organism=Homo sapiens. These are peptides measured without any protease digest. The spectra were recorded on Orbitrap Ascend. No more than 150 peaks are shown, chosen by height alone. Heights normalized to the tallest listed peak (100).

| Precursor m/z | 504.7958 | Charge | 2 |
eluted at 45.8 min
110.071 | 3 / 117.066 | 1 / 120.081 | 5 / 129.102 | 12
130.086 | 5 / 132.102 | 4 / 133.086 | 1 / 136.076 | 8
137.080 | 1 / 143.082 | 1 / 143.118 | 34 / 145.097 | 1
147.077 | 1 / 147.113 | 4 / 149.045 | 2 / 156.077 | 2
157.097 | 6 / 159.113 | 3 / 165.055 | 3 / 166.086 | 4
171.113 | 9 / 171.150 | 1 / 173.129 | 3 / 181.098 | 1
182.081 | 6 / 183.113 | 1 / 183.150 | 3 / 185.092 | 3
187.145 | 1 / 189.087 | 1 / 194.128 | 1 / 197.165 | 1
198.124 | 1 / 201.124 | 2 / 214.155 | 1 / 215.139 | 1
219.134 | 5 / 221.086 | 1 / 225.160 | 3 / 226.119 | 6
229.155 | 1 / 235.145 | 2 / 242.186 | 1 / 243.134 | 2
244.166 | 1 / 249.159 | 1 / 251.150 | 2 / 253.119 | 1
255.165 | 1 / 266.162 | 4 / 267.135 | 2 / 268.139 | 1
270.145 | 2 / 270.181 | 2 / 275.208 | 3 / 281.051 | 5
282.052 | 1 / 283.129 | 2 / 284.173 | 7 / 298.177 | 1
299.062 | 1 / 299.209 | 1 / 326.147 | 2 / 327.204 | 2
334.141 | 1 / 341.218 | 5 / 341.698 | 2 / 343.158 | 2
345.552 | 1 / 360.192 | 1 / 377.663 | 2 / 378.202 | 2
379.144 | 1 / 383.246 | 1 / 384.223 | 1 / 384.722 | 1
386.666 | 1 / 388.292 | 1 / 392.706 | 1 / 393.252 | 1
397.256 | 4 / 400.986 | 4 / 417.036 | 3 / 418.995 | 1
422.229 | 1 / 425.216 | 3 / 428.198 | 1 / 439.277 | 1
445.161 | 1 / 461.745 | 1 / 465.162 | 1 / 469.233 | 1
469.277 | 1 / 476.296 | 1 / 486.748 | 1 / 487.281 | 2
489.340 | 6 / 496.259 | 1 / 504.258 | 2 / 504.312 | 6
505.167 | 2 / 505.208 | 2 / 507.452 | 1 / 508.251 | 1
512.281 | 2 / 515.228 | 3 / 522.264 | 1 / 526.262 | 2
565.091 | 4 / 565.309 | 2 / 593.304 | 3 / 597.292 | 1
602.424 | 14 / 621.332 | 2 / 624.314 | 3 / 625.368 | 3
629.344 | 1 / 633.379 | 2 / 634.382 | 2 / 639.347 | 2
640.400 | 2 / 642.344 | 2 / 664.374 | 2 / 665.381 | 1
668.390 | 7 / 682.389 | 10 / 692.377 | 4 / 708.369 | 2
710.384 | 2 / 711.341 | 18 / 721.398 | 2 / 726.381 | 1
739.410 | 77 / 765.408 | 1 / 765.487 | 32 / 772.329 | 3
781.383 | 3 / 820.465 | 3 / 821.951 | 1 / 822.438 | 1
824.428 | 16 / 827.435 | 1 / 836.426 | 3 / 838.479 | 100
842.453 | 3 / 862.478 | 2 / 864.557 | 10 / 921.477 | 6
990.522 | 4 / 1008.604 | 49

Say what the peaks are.
147.113 → y1
284.173 → y2
397.256 → y3
512.281 → y4
625.368 → y5
682.389 → y6
341.698 → y6(2+)
739.410 → y7
838.479 → y8
469.277 → y9(2+)
171.113 → b2
270.181 → b3
327.204 → b4
384.223 → b5
862.478 → b9
129.102 → y1-H2O
130.086 → y1-NH3
266.162 → y2-H2O
664.374 → y6-H2O
721.398 → y7-H2O
820.465 → y8-H2O
143.118 → a2
242.186 → a3
299.209 → a4
157.097 → int(VG)
251.150 → int(IH)
110.071 → immonium H
665.381 → y6-H2O+i

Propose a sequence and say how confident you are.
1) AVVGGLDIHK (prob. 99%)
Likely co-fragmented peptide: GSVYITLKK, 2+, precursor 504.81. Ions: y2 275.208, y3 388.292, y4 489.340, y5 602.424, y6 765.487, y7 864.557